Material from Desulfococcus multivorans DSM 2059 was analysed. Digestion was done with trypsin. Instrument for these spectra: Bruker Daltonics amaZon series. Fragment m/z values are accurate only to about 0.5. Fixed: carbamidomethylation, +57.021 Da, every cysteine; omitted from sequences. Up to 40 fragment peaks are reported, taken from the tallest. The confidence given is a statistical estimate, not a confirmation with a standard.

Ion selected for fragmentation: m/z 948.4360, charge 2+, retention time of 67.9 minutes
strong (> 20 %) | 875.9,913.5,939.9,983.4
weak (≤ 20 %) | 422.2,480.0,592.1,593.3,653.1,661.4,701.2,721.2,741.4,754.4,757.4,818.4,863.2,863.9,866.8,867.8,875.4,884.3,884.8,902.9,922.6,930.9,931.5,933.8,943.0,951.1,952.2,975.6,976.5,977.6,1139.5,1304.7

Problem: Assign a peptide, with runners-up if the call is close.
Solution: EIFSDEFDRPHTCDK (prob. 99%)

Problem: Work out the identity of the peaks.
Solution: 653.1 = y10++, 884.3 = y14++, 913.5 = y7, 983.4 = b8

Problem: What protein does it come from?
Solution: Uncharacterized protein (dsmv_0395, S7TQP3), residues 32 to 46.

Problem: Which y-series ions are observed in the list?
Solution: y7, y10 and y14.

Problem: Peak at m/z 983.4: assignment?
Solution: m/z 983.4: b8, the first 8 residues (EIFSDEFD), charge 1+.